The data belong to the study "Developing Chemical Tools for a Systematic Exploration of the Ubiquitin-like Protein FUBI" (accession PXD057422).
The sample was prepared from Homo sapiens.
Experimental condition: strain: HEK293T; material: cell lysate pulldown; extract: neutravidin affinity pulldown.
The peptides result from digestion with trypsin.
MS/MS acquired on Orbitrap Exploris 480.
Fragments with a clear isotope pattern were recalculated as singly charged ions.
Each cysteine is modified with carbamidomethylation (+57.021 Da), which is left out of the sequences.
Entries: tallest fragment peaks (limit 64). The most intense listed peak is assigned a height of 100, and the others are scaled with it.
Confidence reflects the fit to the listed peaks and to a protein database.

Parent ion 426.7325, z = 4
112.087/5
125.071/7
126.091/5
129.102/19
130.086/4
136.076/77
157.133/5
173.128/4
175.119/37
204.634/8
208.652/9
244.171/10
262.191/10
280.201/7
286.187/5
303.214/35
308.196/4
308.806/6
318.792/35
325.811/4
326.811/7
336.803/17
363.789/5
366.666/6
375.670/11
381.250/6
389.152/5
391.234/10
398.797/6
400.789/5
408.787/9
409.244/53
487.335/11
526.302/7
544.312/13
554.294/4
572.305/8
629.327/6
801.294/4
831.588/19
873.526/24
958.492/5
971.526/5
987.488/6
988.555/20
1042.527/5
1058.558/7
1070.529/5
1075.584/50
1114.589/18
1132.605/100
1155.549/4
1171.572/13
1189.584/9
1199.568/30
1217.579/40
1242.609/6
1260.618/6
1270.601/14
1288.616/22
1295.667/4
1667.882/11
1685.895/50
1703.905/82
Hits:
#1 DSWK(succ)TLRTTLLNR - less likely, 30%
#2 something else - more likely than not, 70%
Explained peaks:
112.087 imm. R-NH3
175.119 y1+
873.526 y7+
987.488 b7+
1070.529 b8-H2O+
1171.572 b9-H2O+
1189.584 b9+
1703.905 precursor+